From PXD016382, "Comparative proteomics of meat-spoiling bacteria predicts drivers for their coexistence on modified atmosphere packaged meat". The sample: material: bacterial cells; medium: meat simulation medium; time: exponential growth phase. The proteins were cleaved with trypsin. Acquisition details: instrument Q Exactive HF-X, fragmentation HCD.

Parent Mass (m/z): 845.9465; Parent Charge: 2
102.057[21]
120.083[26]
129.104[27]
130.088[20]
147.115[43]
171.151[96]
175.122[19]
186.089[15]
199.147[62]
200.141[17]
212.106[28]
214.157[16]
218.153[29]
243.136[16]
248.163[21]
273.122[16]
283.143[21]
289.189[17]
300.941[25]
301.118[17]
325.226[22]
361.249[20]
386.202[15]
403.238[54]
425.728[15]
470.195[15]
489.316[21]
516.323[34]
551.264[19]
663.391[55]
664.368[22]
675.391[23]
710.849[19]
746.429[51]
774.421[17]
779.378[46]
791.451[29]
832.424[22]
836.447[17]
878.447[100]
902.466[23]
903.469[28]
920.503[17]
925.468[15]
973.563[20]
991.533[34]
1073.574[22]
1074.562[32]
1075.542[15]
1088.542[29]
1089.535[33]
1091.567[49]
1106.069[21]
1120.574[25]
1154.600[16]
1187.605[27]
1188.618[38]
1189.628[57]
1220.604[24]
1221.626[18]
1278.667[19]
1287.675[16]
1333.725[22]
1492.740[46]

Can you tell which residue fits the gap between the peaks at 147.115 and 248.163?
The two peaks differ by 101.048; this matches threonine (T), residue mass 101.048.

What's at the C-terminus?
Lysine, written K.

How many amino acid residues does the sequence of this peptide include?
Number of residues: 15.

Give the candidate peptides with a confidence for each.
VVSDTSENIAWQLTK
Confidence in the match: very strong, 99%

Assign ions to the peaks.
171.151 a2+, 199.147 b2+, 1189.628 y10+, 746.429 y6+, 1492.740 y13+, 147.115 y1+, 129.104 y1-H2O+, 675.391 y5+, 102.057 imm E, 248.163 y2+, 361.249 y3+, 973.563 y8+, 130.088 y1-NH3+

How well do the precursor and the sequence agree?
By calculation the m/z is 845.9360, which means an error of +12.5 ppm.